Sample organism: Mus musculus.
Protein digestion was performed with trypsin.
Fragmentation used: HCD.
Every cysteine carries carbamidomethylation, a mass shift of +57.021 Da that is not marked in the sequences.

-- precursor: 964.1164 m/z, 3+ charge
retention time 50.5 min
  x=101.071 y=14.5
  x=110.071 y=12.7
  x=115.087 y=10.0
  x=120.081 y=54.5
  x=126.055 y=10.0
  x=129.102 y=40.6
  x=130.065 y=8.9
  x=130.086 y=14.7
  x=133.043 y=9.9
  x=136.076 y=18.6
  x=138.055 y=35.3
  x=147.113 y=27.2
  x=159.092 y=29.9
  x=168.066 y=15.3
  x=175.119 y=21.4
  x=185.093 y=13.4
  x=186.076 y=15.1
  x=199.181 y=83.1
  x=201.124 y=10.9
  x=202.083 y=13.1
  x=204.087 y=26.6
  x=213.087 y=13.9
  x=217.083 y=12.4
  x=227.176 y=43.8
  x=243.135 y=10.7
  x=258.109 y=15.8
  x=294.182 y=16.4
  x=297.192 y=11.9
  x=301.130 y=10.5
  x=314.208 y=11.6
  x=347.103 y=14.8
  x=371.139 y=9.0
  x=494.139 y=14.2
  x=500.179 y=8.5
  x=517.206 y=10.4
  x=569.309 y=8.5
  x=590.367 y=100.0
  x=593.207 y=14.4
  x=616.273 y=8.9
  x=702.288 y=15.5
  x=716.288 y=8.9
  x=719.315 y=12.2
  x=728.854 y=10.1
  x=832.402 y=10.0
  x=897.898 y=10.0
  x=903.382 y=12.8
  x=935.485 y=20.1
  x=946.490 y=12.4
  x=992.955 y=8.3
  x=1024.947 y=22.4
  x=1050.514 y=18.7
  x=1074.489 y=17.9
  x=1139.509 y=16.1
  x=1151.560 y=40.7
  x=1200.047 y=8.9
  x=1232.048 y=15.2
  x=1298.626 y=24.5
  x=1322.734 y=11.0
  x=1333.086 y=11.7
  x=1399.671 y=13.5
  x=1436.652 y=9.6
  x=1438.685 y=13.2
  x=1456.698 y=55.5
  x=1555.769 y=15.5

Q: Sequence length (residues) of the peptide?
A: Residue count: 25.

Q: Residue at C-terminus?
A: Lysine, i.e. K.

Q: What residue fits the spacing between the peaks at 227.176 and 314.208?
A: The gap is 87.032, which matches serine (S), residue mass 87.032.

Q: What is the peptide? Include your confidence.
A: LLSNWEVCADM(+15.99)VGTFTDTEDPAKFK (99%)

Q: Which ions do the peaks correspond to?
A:
120.081,immonium F
129.102,y1-H2O
130.086,y1-NH3
133.043,immonium C(cam)
147.113,y1
159.092,immonium W
185.093,internal-DP-CO
199.181,a2
201.124,internal-LS
202.083,internal-SN
213.087,internal-DP
217.083,internal-TD
227.176,b2
294.182,y2
297.192,internal-PAK
301.130,internal-NW
314.208,b3
347.103,internal-CAD
494.139,internal-CADM(+15.99)
517.206,internal-SNWE
590.367,y5
728.854,y13(2+)
935.485,y8
992.955,y18-CH4SO(2+)
1024.947,y18(2+)
1050.514,y9
1074.489,y19(2+)
1151.560,y10
1200.047,y21-CH4SO(2+)
1232.048,y21(2+)
1298.626,y11
1399.671,y12
1438.685,y13-H2O
1456.698,y13
1555.769,y14

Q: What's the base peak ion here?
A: m/z 590.367 corresponds to y5, i.e. the last 5 residues (PAKFK), charge 1+.